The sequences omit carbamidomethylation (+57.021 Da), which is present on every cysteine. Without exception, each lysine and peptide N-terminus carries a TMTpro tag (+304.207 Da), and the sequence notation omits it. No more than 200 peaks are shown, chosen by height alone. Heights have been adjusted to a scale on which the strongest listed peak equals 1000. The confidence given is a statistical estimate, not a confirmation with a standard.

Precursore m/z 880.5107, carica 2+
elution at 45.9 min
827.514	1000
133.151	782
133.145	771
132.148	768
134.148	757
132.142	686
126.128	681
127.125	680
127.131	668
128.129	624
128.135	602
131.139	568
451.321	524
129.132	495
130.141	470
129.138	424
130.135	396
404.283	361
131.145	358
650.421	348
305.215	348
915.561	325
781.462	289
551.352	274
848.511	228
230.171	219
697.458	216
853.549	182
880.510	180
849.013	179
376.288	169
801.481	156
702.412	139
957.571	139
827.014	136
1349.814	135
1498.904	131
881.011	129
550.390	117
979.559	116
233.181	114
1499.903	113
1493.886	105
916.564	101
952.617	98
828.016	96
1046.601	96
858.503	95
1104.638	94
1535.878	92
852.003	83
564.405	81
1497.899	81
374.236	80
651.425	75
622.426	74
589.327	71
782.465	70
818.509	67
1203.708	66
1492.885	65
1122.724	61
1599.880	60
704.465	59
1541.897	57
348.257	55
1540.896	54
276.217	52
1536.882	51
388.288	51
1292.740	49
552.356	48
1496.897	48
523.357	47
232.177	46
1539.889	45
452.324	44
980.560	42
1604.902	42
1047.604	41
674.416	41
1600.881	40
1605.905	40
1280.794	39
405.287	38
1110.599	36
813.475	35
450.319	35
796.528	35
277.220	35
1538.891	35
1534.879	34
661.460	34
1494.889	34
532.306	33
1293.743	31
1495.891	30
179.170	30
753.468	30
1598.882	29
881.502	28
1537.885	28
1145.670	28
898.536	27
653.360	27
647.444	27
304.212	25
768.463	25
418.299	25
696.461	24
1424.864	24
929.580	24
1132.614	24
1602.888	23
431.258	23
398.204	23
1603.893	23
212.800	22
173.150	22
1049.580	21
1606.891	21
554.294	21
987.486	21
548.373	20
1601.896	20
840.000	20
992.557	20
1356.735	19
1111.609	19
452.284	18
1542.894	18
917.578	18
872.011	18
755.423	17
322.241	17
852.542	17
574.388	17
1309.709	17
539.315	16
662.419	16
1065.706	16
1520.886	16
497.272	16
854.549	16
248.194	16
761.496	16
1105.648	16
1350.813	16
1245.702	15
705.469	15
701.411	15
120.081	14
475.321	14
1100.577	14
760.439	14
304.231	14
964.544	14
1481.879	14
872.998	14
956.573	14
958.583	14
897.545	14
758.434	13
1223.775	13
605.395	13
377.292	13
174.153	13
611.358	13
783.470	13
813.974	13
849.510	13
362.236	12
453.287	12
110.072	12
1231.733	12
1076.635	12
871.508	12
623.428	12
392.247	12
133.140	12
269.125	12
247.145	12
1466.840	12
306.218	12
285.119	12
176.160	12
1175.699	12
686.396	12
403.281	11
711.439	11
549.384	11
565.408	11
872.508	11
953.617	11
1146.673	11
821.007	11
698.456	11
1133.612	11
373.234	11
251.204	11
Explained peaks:
451.321: y1 +K
564.405: y2 +L
711.439: y3 +M[Oxidation]
768.463: y4 +G
979.559: y6 +PN
1110.599: y7 +M
1356.735: y9 +FV
404.283: b1 +V
551.352: b2 +F
650.421: b3 +V
781.462: b4 +M
992.557: b6 +PN
1049.580: b7 +G
1309.709: b9 +M[Oxidation]L
647.444: y3-CH4SO
704.465: y4-CH4SO
818.509: y5-CH4SO
915.561: y6-CH4SO
1046.601: y7-CH4SO
1145.670: y8-CH4SO
1292.740: y9-CH4SO
1132.614: b8-CH4SO
1245.702: b9-CH4SO
376.288: a1
523.357: a2
622.426: a3
753.468: a4
848.511: prec-CH4SO++
871.508: prec-H2O++
880.510: prec++
269.125: int. PNG
120.081: imm(F)
305.215: intact tag
126.128: reporter ion
127.125: reporter ion
127.131: reporter ion
128.129: reporter ion
128.135: reporter ion
129.132: reporter ion
129.138: reporter ion
130.135: reporter ion
130.141: reporter ion
131.139: reporter ion
131.145: reporter ion
132.142: reporter ion
132.148: reporter ion
133.140: reporter ion
133.145: reporter ion
133.151: reporter ion
134.148: reporter ion
306.218: intact tag 13C
377.292: a1 13C
405.287: b1 13C
452.324: y1 13C
552.356: b2 13C
565.408: y2 13C
623.428: a3 13C
651.425: b3 13C
705.469: y4-CH4SO 13C
782.465: b4 13C
783.470: b4 13C2
849.013: prec-CH4SO++ 13C
849.510: prec-CH4SO++ 13C2
872.011: prec-H2O++ 13C
872.508: prec-H2O++ 13C2
881.011: prec++ 13C
916.564: y6-CH4SO 13C
980.560: y6 13C
1047.604: y7-CH4SO 13C
1111.609: y7 13C
1133.612: b8-CH4SO 13C
1146.673: y8-CH4SO 13C
1293.743: y9-CH4SO 13C
Suggested sequence: VFVMPNGM[Oxidation]LK
Confidence: 0.99
Close rivals: none
Modified residues: oxidation on M8; Calculated mass: 1759.0022 Da; Mass error: +2.7 ppm; Cleavages seen: 8 of 9; Source protein: Proteasome activator complex subunit 3 (PSME3, P61289); Residues: 101-110; Protein's organism: Homo sapiens; Residues the ladder does not order: P5-N6

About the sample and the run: Source organism: Homo sapiens. Conditions of this sample: material: cells; health: childhood B cell precursor acute lymphoblastic leukemia; extract: soluble protein after heat treatment; fraction: 56. Protease used: trypsin. The mass spectrometer used was Q Exactive HF, with HCD as the fragmentation method.